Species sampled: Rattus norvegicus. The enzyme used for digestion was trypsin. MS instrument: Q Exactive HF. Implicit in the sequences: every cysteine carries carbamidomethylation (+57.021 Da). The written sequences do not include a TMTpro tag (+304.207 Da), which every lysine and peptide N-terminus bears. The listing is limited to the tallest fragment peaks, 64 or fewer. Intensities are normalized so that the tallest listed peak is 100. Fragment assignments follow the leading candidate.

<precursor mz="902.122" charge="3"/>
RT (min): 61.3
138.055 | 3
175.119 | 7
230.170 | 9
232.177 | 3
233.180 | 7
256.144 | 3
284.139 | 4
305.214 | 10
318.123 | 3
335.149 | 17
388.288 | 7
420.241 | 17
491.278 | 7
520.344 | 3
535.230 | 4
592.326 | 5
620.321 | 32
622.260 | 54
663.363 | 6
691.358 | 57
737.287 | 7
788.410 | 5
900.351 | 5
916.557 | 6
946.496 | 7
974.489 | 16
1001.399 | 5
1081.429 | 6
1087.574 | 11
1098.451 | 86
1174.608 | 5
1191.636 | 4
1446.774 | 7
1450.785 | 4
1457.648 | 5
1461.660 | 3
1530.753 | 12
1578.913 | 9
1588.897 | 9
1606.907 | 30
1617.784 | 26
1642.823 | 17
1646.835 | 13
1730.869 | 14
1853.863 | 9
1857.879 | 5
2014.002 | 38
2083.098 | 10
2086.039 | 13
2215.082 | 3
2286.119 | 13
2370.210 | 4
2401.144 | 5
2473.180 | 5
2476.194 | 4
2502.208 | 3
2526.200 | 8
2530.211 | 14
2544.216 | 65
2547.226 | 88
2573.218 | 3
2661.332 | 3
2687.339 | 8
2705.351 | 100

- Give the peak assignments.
  y1 +R = 175.119 | y2 +C = 335.149 | y4 +AE = 535.230 | y5 +S = 622.260 | y6 +D = 737.287 | y7 +Y = 900.351 | y8 +T = 1001.399 | y9 +P = 1098.451 | y10 +K = 1530.753 | y11 +S = 1617.784 | y12 +L = 1730.869 | y14 +PW = 2014.002 | b1 +D = 420.241 | b2 +A = 491.278 | b3 +E = 620.321 | b4 +A = 691.358 | b5 +P = 788.410 | b6 +W = 974.489 | b7 +L = 1087.574 | b8 +S = 1174.608 | b9 +K = 1606.907 | b13 = 2083.098 | b16 +SAE = 2370.210 | y2-NH3 = 318.123 | y9-NH3 = 1081.429 | b9-H2O = 1588.897 | a3 = 592.326 | a4 = 663.363 | a6 = 946.496 | a9 = 1578.913 | PW-CO internal = 256.144 | PW internal = 284.139 | SK internal = 520.344 | PWLSK internal = 916.557 | cleaved tag = 305.214

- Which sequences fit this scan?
    DAEAPWLSKPTYDSAECR | secure, 99%

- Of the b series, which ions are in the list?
  b1, b2, b3, b4, b5, b6, b7, b8, b9, b13 and b16.

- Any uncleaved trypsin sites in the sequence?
  Zero missed sites.

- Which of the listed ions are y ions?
  y1, y2, y4, y5, y6, y7, y8, y9, y10, y11, y12 and y14.